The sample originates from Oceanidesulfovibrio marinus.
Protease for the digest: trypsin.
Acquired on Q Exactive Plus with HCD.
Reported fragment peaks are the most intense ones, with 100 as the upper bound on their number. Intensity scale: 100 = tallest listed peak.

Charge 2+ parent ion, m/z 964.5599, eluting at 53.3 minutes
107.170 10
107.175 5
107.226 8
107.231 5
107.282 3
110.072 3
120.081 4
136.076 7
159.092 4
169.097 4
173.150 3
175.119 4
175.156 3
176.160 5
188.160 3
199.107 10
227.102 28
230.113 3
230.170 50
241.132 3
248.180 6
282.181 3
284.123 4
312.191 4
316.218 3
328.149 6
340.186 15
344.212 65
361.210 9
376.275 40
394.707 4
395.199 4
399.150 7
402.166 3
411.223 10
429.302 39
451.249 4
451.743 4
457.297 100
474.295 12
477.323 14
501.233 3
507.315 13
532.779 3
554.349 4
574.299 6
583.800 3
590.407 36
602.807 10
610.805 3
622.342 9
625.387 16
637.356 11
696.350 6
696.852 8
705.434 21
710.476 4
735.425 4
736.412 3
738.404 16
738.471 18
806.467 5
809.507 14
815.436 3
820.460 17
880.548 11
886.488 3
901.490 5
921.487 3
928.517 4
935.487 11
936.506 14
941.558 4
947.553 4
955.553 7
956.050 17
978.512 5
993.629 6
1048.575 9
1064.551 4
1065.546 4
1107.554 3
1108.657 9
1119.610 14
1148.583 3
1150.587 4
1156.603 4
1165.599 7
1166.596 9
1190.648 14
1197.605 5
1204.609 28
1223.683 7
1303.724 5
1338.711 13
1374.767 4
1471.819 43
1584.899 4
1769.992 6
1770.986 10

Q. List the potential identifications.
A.
* (tmt)-NLPALAALDDDLTK(tmt) (prob. 0.99)

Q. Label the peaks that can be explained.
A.
457.297: b2
344.212: b1
230.170: tag ion
1471.819: y12
376.275: y1
429.302: a2
590.407: y3
705.434: y4
738.471: b5
820.460: y5
956.050: parent-NH3(2+)
625.387: b4
809.507: b6
1190.648: y9
477.323: y2
1119.610: y8
1338.711: b11
935.487: y6
880.548: b7
1108.657: b9
1048.575: y7
1223.683: b10
955.553: parent-H2O(2+)
993.629: b8
1303.724: y10
710.476: a5
1584.899: y13
554.349: b3
1374.767: y11
169.097: internal-PA
736.412: y12(2+)
316.218: a1
282.181: internal-LPA

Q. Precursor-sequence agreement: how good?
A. Referenced to the computed m/z of 964.5589, the error is +1.1 ppm.

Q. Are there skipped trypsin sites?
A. Count: 0.

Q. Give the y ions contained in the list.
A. y1, y2, y3, y4, y5, y6, y7, y8, y9, y10, y11, y12 and y13.

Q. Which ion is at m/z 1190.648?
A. m/z 1190.648: y9, the last 9 residues (AALDDDLTK), charge 1+.